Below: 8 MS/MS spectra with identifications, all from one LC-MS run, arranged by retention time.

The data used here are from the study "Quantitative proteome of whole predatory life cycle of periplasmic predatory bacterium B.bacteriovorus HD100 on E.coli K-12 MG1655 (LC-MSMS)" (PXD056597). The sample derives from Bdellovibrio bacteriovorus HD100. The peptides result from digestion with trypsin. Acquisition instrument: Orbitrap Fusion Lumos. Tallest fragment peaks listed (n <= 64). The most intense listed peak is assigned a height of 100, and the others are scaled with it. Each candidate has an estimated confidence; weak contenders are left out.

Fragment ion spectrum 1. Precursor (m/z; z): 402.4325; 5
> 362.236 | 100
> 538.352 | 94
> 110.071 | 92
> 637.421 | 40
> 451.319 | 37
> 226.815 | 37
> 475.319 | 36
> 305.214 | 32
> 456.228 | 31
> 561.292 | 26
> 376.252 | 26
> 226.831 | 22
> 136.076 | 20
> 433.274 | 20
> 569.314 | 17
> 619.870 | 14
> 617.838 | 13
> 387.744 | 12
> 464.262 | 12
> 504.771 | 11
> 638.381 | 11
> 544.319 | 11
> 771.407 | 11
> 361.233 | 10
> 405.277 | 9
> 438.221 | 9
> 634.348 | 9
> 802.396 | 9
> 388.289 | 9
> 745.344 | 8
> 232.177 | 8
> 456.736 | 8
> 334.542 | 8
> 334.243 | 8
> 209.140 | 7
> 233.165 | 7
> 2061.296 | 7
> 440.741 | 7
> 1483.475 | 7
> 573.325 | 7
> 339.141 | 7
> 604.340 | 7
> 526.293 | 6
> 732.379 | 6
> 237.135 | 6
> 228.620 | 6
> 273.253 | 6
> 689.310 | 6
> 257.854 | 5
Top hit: [+304.2071]-GASNHHVNLHVSK[+304.2071], near certain
Mods: a TMTpro tag on the N-terminus and a TMTpro tag on K13
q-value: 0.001
Observed mass: 2007.126 Da
Assigned peaks: {"y1 +K[+304.2071]": 451.319, "y2 +S": 538.352, "y3 +V": 637.421, "y4 2+ +H": 387.744, "y6 3+ +NL": 334.542, "b1 +[+304.2071]-G": 362.236, "b2 +A": 433.274, "b4 +SN": 634.348, "b5 +H": 771.407, "b8 2+ +HVN": 561.292, "b9 2+ +L": 617.838, "a1": 334.243, "a2": 405.277, "internal HV-CO": 209.140, "internal HV": 237.135, "internal SNH": 339.141, "internal HVNL": 464.262, "imm H": 110.071, "intact tag": 305.214}

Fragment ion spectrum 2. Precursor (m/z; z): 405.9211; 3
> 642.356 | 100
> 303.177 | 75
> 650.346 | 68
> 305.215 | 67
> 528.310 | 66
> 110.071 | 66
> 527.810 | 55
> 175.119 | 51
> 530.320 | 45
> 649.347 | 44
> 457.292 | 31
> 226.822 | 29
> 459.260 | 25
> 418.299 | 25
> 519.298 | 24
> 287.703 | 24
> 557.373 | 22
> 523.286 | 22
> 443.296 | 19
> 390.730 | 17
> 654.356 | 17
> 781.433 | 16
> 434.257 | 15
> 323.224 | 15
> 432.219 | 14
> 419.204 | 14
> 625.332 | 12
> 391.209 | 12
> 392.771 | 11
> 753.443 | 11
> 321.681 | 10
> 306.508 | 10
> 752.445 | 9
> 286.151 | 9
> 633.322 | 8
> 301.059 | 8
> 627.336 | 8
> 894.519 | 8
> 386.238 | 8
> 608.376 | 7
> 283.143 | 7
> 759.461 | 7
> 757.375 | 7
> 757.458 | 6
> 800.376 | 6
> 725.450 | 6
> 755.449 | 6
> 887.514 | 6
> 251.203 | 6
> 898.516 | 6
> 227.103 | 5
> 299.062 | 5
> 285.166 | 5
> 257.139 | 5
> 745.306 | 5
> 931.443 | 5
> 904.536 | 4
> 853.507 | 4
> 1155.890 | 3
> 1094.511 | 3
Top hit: [+304.2071]-LRPLEQR, very likely
Mods: a TMTpro tag on the N-terminus
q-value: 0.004
Observed mass: 1214.741 Da
Assigned peaks: {"y1 +R": 175.119, "y2 +Q": 303.177, "y3 +E": 432.219, "y5 +PL": 642.356, "y5 2+": 321.681, "b1 +[+304.2071]-L": 418.299, "b2 2+ +R": 287.703, "b4 2+ +PL": 392.771, "b5 2+ +E": 457.292, "y2-H2O": 285.166, "y2-NH3": 286.151, "y5-NH3": 625.332, "y6-NH3": 781.433, "y6-H2O 2+": 390.730, "b2-NH3": 557.373, "precursor 2+": 608.376, "intact tag": 305.215}

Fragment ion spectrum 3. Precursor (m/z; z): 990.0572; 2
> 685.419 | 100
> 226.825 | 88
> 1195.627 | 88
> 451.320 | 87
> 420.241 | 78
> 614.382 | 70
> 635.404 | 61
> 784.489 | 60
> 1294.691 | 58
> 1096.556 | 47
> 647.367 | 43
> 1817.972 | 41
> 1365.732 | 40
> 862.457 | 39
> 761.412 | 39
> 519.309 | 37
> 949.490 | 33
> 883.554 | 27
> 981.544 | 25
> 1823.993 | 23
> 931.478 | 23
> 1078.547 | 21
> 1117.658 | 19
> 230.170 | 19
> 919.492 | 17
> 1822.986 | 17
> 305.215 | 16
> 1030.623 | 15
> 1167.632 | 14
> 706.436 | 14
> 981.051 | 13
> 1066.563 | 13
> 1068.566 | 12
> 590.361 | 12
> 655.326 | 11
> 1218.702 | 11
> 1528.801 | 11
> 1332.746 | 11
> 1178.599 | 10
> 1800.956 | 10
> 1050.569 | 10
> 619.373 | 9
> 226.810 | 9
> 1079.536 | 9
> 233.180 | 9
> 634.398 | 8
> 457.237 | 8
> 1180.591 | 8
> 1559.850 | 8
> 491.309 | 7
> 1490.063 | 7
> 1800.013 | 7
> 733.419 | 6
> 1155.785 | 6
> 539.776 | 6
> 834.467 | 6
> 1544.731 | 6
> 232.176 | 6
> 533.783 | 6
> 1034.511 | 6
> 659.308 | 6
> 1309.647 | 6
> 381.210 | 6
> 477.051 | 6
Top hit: [+304.2071]-DVQNTSFVVAYK[+304.2071], near certain
Mods: a TMTpro tag on the N-terminus and a TMTpro tag on K12
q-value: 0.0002
Observed mass: 1978.100 Da
Assigned peaks: {"y1 +K[+304.2071]": 451.320, "y2 +Y": 614.382, "y3 +A": 685.419, "y4 +V": 784.489, "y5 +V": 883.554, "y6 +F": 1030.623, "y7 +S": 1117.658, "y8 +T": 1218.702, "y9 +N": 1332.746, "b1 +[+304.2071]-D": 420.241, "b2 +V": 519.309, "b3 +Q": 647.367, "b4 +N": 761.412, "b5 +T": 862.457, "b6 +S": 949.490, "b7 +F": 1096.556, "b8 +V": 1195.627, "b9 +V": 1294.691, "b10 +A": 1365.732, "b11 +Y": 1528.801, "b6-H2O": 931.478, "b7-H2O": 1078.547, "b7-NH3": 1079.536, "b8-NH3": 1178.599, "a2": 491.309, "a3": 619.373, "a4": 733.419, "a5": 834.467, "a7": 1068.566, "a8": 1167.632, "precursor-H2O 2+": 981.051, "precursor-NH3 2+": 981.544, "intact tag": 305.215}
Apparently also in the isolation window: [+304.2071]-WVSNQFNESYSSSVDTGAAPSK[+304.2071]/3 at m/z 990.50, with b2 590.361, y3 635.404, y4 706.436, b5 919.492, y8 1050.569, b6 1066.563, b8 1309.647

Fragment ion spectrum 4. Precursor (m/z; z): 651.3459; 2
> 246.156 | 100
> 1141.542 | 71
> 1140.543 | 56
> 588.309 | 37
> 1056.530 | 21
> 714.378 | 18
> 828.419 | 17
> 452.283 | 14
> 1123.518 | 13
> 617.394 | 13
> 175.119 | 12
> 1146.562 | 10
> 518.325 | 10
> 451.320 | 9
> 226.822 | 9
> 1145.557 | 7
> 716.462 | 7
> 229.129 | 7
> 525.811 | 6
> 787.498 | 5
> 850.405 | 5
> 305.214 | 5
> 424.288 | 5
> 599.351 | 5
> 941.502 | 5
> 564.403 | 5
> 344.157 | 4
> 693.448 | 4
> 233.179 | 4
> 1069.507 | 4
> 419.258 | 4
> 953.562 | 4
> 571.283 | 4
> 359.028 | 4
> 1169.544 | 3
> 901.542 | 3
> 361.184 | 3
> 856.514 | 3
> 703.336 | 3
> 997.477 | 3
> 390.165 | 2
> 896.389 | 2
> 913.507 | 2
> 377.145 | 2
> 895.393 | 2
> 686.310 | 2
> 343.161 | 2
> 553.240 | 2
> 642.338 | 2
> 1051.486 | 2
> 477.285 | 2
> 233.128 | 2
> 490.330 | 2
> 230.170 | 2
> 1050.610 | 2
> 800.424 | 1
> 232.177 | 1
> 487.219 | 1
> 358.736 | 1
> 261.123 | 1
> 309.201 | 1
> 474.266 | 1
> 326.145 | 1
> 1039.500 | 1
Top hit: [+304.2071]-FFDNIDAR, near certain
Mods: a TMTpro tag on the N-terminus
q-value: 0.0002
Observed mass: 1300.677 Da
Assigned peaks: {"y1 +R": 175.119, "y2 +A": 246.156, "y3 +D": 361.184, "y4 +I": 474.266, "y5 +N": 588.309, "y6 +D": 703.336, "y7 +F": 850.405, "b1 +[+304.2071]-F": 452.283, "b2 +F": 599.351, "b3 +D": 714.378, "b4 +N": 828.419, "b5 +I": 941.502, "b6 +D": 1056.530, "y2-NH3": 229.129, "y3-NH3": 344.157, "y5-NH3": 571.283, "y6-NH3": 686.310, "b6-NH3": 1039.500, "a1": 424.288, "a4": 800.424, "a5": 913.507, "precursor-H2O 2+": 642.338, "internal DNI": 343.161, "internal FDN": 377.145, "intact tag": 305.214}
Apparently also in the isolation window: [+304.2071]-NVVVANPPYELK[+304.2071]/3 at m/z 651.06, with y1 451.320, b2 518.325, y2 564.403, b3 617.394, y3 693.448, b4 716.462, b5 787.498, y4 856.514, b6 901.542, y5 953.562, y6 1050.610

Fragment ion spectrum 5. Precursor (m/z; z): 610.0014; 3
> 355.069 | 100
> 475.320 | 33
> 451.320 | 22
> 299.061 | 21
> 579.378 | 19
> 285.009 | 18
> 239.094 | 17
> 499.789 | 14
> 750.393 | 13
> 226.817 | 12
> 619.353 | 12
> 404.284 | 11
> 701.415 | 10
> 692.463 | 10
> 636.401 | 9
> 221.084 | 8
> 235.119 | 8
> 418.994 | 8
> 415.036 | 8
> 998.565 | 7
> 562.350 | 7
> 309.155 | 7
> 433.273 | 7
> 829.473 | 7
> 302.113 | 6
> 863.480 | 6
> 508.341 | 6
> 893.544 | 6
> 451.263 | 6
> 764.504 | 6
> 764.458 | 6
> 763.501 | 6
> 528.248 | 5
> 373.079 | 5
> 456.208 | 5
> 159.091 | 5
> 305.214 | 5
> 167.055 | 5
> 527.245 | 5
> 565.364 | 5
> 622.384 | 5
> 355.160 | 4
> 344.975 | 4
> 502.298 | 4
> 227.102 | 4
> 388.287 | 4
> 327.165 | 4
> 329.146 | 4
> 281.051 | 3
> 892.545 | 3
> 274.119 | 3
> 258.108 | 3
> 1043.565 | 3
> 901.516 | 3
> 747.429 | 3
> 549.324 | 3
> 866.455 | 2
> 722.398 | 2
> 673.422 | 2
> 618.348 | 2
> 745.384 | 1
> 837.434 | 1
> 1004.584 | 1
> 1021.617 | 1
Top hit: [+304.2071]-QWMLVDENGK[+304.2071], very likely
Mods: a TMTpro tag on the N-terminus and a TMTpro tag on K10
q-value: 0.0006
Observed mass: 1826.982 Da
Assigned peaks: {"y1 +K[+304.2071]": 451.320, "y2 +G": 508.341, "y3 +N": 622.384, "y5 +DE": 866.455, "b1 +[+304.2071]-Q": 433.273, "b2 +W": 619.353, "b3 +M": 750.393, "b4 +L": 863.480, "a3": 722.398, "imm W": 159.091, "intact tag": 305.214}
Apparently also in the isolation window: [+304.2071]-VAPEQVDWIVPHQANK[+304.2071]/4 at m/z 610.60, with b2 475.320, y2 565.364, y3 636.401, b4 701.415, y4 764.458, b5 829.473, y5 901.516, y6 998.565, b7 1043.565

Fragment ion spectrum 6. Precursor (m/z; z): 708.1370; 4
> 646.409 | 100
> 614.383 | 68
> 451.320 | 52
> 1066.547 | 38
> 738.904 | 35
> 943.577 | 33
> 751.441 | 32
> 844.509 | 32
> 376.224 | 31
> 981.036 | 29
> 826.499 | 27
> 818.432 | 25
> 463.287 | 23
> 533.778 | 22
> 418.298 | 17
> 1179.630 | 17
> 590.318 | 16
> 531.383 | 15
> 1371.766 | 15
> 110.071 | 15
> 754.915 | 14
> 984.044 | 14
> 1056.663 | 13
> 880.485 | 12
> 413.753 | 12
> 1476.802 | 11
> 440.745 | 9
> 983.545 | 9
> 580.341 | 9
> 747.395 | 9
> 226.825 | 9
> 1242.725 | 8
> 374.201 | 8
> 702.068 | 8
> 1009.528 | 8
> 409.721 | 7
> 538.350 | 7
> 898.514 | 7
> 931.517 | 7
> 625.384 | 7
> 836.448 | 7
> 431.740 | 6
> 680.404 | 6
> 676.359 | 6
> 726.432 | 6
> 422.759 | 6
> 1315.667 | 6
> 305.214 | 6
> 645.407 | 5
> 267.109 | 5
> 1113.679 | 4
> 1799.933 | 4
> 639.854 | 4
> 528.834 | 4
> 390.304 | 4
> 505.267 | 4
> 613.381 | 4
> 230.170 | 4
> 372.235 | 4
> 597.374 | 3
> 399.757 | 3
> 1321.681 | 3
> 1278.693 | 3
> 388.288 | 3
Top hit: [+304.2071]-QADGAALVSSGNNMVLVTATSSK[+304.2071], very likely
Mods: a TMTpro tag on the N-terminus and a TMTpro tag on K23
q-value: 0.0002
Observed mass: 2828.519 Da
Assigned peaks: {"y1 +K[+304.2071]": 451.320, "y2 +S": 538.350, "y3 +S": 625.384, "y4 +T": 726.432, "y6 +TA": 898.514, "y15": 1799.933, "b4": 676.359, "b5 +A": 747.395, "b6 +A": 818.432, "b7 +L": 931.517, "intact tag": 305.214}
Apparently also in the isolation window: [+304.2071]-LLDPTVIGEEHYK[+304.2071]/3 at m/z 708.07, with b2 531.383, y2 614.383, b3 646.409, y3 751.441, b5 844.509, y4 880.485, b6 943.577, y5 1009.528, b7 1056.663, y6 1066.547, b8 1113.679, y7 1179.630, b9 1242.725, y8 1278.693, b10 1371.766, y10 1476.802

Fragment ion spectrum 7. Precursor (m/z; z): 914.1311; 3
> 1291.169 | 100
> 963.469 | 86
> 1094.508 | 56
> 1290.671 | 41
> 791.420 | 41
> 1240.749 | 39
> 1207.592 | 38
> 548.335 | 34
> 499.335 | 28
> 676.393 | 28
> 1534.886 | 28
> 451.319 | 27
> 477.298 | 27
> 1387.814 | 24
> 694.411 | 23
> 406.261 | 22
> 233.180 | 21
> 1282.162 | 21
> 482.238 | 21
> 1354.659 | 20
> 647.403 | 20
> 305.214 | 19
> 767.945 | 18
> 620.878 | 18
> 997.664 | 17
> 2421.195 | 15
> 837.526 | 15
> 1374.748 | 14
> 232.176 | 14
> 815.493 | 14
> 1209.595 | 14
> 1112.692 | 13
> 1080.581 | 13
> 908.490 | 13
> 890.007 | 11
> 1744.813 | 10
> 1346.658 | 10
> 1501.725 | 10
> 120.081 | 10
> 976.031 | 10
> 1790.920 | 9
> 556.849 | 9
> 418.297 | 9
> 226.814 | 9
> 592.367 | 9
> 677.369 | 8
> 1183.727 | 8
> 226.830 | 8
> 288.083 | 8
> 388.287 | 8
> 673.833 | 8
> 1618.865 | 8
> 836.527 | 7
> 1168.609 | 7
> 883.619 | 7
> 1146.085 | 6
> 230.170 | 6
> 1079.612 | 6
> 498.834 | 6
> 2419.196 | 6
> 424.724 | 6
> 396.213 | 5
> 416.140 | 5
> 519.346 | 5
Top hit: [+304.2071]-ITQPAWTEYHEQQFGQFVAR, very likely
Mods: a TMTpro tag on the N-terminus
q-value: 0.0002
Observed mass: 2739.371 Da
Assigned peaks: {"y6": 677.369, "y10": 1209.595, "y11 +H": 1346.658, "y11 2+": 673.833, "b1 +[+304.2071]-I": 418.297, "b2 +T": 519.346, "b3 +Q": 647.403, "b5 +PA": 815.493, "imm F": 120.081, "intact tag": 305.214}
Apparently also in the isolation window: [+304.2071]-TAAQDGDMIFFGADNK[+304.2071]K[+304.2071]/3 at m/z 914.50, with y1 451.319, b2 477.298, b3 548.335, b4 676.393, b5 791.420, y2 883.619, b7 963.469, y3 997.664, b8 1094.508, y4 1112.692, y5 1183.727, b9 1207.592, y6 1240.749, b10 1354.659, y7 1387.814, b11 1501.725, y8 1534.886, b14 1744.813

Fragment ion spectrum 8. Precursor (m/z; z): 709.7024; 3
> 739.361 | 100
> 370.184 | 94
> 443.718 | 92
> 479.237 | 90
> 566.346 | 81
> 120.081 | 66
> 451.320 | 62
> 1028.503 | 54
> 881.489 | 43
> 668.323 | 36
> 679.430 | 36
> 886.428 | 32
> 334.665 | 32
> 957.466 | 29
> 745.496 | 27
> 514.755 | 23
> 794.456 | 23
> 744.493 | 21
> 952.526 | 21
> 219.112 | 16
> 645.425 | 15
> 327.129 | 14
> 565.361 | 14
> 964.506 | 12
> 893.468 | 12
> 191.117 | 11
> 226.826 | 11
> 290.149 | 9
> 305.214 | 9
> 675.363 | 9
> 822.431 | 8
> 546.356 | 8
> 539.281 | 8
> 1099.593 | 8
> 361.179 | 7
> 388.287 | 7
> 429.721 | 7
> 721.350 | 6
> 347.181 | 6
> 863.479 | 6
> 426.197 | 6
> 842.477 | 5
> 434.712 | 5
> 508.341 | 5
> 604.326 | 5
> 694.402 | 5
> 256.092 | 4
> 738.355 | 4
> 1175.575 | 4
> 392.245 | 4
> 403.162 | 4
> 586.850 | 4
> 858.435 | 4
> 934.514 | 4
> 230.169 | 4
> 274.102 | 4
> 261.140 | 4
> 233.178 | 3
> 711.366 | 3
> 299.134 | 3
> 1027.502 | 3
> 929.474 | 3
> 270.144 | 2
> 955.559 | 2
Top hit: [+304.2071]-SM[+15.9949]EAFAAFASDLDK[+304.2071], near certain
Mods: a TMTpro tag on the N-terminus, oxidation on M2 and a TMTpro tag on K14
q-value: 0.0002
Observed mass: 2126.085 Da
Assigned peaks: {"y1 +K[+304.2071]": 451.320, "y2 +D": 566.346, "y3 +L": 679.430, "y4 +D": 794.456, "y5 +S": 881.489, "y6 +A": 952.526, "y7 +F": 1099.593, "b1 +[+304.2071]-S": 392.245, "b2 +M[+15.9949]": 539.281, "b3 +E": 668.323, "b4 +A": 739.361, "b5 +F": 886.428, "b6 +A": 957.466, "b7 +A": 1028.503, "b8 +F": 1175.575, "y5-H2O": 863.479, "y6-H2O": 934.514, "b3-CH4SO": 604.326, "b4-CH4SO": 675.363, "b4-H2O": 721.350, "b5-CH4SO": 822.431, "b6-CH4SO": 893.468, "b7-CH4SO": 964.506, "a4": 711.366, "a5": 858.435, "a6": 929.474, "internal AF-CO": 191.117, "internal AF": 219.112, "internal ASD-H2O": 256.092, "internal ASD": 274.102, "internal AFA": 290.149, "imm F": 120.081, "intact tag": 305.214}
Apparently also in the isolation window: [+304.2071]-AAVVVPDNVLFEGGK[+304.2071]/3 at m/z 708.42, with y2 508.341, b3 546.356, y3 565.361, b4 645.425, y4 694.402, b5 744.493